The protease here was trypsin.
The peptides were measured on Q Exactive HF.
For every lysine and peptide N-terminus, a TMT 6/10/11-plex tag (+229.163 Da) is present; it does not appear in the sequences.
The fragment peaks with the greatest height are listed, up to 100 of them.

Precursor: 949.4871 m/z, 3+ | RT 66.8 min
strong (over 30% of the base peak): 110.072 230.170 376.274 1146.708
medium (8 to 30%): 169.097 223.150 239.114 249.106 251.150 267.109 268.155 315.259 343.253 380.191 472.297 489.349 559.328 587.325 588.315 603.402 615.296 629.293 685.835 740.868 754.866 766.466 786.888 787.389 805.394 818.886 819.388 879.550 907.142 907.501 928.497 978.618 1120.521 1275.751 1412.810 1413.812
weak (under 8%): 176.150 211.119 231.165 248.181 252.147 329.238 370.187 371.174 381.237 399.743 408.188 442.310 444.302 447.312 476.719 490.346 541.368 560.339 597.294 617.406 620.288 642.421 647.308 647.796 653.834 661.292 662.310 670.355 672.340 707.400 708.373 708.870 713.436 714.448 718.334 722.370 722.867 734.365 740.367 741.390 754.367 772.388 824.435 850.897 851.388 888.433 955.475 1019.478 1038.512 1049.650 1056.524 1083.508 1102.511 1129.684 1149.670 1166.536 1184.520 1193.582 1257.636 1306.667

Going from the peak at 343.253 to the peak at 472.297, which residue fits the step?
Gap: 129.044 | Match: glutamate (E) | Residue mass: 129.043

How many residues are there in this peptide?
It contains 20 residues.

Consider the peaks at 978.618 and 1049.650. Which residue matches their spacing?
Taking the difference yields 71.032, in agreement with alanine (A), residue mass 71.037.

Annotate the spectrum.
376.274: y1+, 603.402: y3+, 766.466: y4+, 879.550: y5+, 978.618: y6+, 1049.650: y7+, 1146.708: y8+, 1275.751: y9+, 1412.810: y10+, 343.253: b1+, 472.297: b2+, 587.325: b3+, 734.365: b4+, 805.394: b5+, 1184.520: b8+, 661.292: b9++, 1129.684: y8-NH3+, 787.389: b5-H2O+, 888.433: b6-CH4SO+, 1019.478: b7-CH4SO+, 1120.521: b8-CH4SO+, 315.259: a1+, 444.302: a2+, 559.328: a3+, 169.097: int PA, 211.119: int TH-CO, 239.114: int TH, 251.150: int HL, 267.109: int HE, 380.191: int LHE, 110.072: H immonium, 230.170: whole tag, 1413.812: y10+ M+1

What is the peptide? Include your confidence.
1. IEDM[Oxidation]AM[Oxidation]MTHLHEPAVLYNLK (prob. 85%)
2. IEDM[Oxidation]AMM[Oxidation]THLHEPAVLYNLK (prob. 15%)

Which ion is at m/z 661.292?
The m/z 661.292 peak is b9++, meaning the first 9 residues (IEDMAMMTH), charge 2+.